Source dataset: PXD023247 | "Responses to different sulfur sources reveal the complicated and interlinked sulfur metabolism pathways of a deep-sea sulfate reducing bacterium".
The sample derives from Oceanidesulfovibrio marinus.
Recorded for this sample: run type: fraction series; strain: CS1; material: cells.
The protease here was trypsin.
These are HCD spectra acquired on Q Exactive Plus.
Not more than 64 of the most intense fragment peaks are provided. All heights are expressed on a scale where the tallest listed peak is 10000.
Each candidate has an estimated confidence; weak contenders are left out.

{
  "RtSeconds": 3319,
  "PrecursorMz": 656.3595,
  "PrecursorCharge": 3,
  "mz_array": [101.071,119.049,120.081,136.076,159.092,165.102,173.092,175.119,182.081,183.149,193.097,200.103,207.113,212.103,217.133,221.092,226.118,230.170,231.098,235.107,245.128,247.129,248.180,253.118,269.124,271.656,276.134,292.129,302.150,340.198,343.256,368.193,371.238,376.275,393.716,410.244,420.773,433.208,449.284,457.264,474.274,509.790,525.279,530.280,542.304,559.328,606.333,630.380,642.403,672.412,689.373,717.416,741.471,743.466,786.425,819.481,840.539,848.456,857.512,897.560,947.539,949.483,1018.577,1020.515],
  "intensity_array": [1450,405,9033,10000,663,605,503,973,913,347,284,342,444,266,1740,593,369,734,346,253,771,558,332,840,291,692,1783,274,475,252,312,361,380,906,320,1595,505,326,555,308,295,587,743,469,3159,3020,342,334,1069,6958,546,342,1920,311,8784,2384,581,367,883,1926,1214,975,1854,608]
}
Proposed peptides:
1. [+229.1629]-TLDIFQAYPFPGNVR, probability 99%
Mods: a TMT 6/10/11-plex tag on the N-terminus | Monoisotopic mass: 1966.0515 Da | Precursor mass error: +2.6 ppm | Matched intensity: 73% | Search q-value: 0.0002 | Observed mass: 1966.057 Da | Stretches of unproven order: T1-D3, P11-V14
Peak identities: immonium Q 101.071; immonium F 120.081; immonium Y 136.076; y1 175.119; internal QA 200.103; internal AY-CO 207.113; internal PF-CO 217.133; cleaved tag 230.170; internal AY 235.107; internal PF 245.128; internal PGN 269.124; y5²⁺ 271.656; internal FQ 276.134; internal FPG 302.150; internal PGNV 368.193; y7²⁺ 393.716; y5-NH3 525.279; y5 542.304; b3 559.328; b4 672.412; y6 689.373; y7 786.425; b5 819.481; b6 947.539; y8 949.483; b7 1018.577